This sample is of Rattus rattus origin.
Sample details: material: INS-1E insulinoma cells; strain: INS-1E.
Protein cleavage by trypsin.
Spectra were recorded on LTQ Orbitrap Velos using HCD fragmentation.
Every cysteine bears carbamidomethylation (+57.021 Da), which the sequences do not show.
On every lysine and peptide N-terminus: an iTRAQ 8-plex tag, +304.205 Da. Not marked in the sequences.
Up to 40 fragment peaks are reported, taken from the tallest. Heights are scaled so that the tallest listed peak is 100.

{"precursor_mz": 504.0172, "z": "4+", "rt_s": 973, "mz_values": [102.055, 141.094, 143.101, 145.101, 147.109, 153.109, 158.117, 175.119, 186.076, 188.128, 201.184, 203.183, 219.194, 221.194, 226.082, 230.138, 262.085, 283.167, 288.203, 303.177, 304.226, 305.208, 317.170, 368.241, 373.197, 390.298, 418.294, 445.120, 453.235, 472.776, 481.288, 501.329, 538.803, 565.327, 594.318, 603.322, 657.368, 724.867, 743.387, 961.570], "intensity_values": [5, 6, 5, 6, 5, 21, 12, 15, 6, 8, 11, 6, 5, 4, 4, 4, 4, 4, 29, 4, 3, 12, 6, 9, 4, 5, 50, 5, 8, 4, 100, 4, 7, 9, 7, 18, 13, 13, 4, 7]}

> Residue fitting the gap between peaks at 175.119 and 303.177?
They sit 128.058 apart, and that matches glutamine (Q) (residue mass 128.059).

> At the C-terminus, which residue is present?
R, arginine.

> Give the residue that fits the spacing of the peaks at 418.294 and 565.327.
Gap 147.033: methionine (M) with oxidation, residue mass 147.035.

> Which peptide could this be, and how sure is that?
IM(+15.99)NEEDPEKQR
How sure: 0.99

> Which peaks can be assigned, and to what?
102.055: E immonium, 175.119: y1+, 262.085: int M(+15.99)N, 303.177: y2+, 305.208: cleaved tag, 368.241: y3++, 390.298: a1+, 418.294: b1+, 472.776: y5-NH3++, 481.288: y5++, 501.329: b2-CH4SO+, 538.803: y6++, 565.327: b2+, 594.318: y7-H2O++, 603.322: y7++, 724.867: y9++, 961.570: y5+

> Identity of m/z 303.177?
m/z 303.177 = y2+; the last 2 residues (QR), charge 1+.

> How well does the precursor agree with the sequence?
Theory gives m/z 504.0187; the error is then -3.0 ppm.

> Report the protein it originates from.
PAT complex subunit CCDC47 (Ccdc47, Q5U2X6, Rattus norvegicus), residues 444 to 454.

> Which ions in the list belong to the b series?
b1 and b2.